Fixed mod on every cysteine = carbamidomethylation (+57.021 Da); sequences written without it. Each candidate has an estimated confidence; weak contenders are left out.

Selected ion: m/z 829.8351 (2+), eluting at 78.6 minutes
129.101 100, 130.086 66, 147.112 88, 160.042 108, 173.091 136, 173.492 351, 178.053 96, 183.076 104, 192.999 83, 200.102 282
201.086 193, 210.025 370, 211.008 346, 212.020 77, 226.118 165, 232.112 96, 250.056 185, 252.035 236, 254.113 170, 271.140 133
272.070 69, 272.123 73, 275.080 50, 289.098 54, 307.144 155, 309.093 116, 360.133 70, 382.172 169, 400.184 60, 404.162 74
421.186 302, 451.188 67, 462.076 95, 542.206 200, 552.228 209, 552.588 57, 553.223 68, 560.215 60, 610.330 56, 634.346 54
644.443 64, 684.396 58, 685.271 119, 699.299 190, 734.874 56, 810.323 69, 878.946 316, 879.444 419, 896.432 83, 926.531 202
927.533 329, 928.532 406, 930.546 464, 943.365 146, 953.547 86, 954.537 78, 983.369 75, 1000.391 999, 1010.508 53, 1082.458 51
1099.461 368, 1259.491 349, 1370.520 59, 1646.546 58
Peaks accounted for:
  147.112 y1 +K
  307.144 y2 +C
  421.186 y3 +N
  552.228 y4 +M
  699.299 y5 +F
  943.365 y7 +DE
  1000.391 y8 +G
  1099.461 y9 +V
  1259.491 y10 +C
  201.086 b2 +EA
  272.123 b3 +A
  400.184 b4 +Q
  560.215 b5 +C
  129.101 y1-H2O
  130.086 y1-NH3
  404.162 y3-NH3
  810.323 y6-H2O
  983.369 y8-NH3
  1370.520 y11-NH3
  685.271 y11-H2O²⁺
  183.076 b2-H2O
  254.113 b3-H2O
  382.172 b4-H2O
  542.206 b5-H2O
  173.091 a2
  200.102 internal AQ
  271.140 internal AAQ
  275.080 internal NC
  289.098 internal QC
  360.133 internal AQC
Matches:
  EAAQCVGDEFMNCK - 0.99
PTMs: only the fixed ones
Elemental formula: C66H103N19O25S3
Calculated monoisotopic mass: 1657.6535 Da
Species: Mus musculus
Neutral mass: 1657.656 Da
Residues whose order the peaks leave open: E1-A2, D8-E9

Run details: Organism of origin: Mus musculus. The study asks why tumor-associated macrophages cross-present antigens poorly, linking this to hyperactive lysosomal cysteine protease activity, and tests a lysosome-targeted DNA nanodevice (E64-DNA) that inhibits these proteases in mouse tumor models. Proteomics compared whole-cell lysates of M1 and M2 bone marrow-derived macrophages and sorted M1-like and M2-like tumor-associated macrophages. Protease for the digest: trypsin. Instrument = Orbitrap Fusion Lumos; fragmentation = HCD.